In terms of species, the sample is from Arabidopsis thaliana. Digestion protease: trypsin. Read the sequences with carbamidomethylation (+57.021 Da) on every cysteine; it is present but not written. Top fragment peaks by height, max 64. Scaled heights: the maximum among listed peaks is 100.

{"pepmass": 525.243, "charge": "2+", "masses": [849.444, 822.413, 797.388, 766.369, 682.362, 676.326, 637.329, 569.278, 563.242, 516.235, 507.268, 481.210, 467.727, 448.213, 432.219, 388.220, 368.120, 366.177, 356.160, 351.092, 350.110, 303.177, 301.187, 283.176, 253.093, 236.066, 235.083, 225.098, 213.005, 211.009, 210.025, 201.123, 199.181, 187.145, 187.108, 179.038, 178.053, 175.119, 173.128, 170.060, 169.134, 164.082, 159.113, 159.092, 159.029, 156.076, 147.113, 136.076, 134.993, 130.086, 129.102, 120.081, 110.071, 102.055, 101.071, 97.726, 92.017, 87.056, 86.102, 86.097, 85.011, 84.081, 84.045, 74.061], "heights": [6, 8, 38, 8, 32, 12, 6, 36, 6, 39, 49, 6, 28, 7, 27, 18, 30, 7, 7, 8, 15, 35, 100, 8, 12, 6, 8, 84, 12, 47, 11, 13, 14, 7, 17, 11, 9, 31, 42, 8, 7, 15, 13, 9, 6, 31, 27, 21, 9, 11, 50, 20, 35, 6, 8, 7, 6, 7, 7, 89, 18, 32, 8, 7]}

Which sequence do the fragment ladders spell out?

With a charge of 2+, the precursor at m/z 525.243 amounts to 1048.471 Da as a neutral molecule.

y series, C-terminal end first, starting from the mass of water plus a proton (19.018):
y1 175.119: +156.101 = R
y2 303.177: +128.058 = Q
y3 432.219: +129.042 = E
y4 569.278: +137.059 = H
y5 682.362: +113.084 = L/I
y6 797.388: +115.026 = D
Subtract the last y ion from the whole peptide (MH+): 252.09 = a gap (could be D + H, in either order)

b series, read from the N-terminus, starting from a proton (1.007):
b2 253.093: +252.086 = a gap (could be D + H, in either order)
b3 368.120: +115.027 = D

Result: <252.086>DLHEQR, incomplete where a mass is shown. Leu and Ile weigh the same, so both are written L.

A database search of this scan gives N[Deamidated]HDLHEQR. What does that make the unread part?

- N[Deamidated]H: calculated 252.086, observed 252.086
The whole peptide comes to 1048.469 Da, against 1048.471 measured.

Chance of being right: 99%
Peaks accounted for: 175.119 is y1, 303.177 is y2, 432.219 is y3, 569.278 is y4, 682.362 is y5, 797.388 is y6, 467.727 is y7^2, 253.093 is b2, 368.120 is b3, 235.083 is b2-18, 236.066 is b2-17, 350.110 is b3-18, 351.092 is b3-17, 225.098 is a2, 516.235 is prec-18^2, 366.177 is internal-HDL, 84.045 is E-18 immonium, 86.097 is L/I immonium, 101.071 is Q immonium, 102.055 is E immonium, 110.071 is H immonium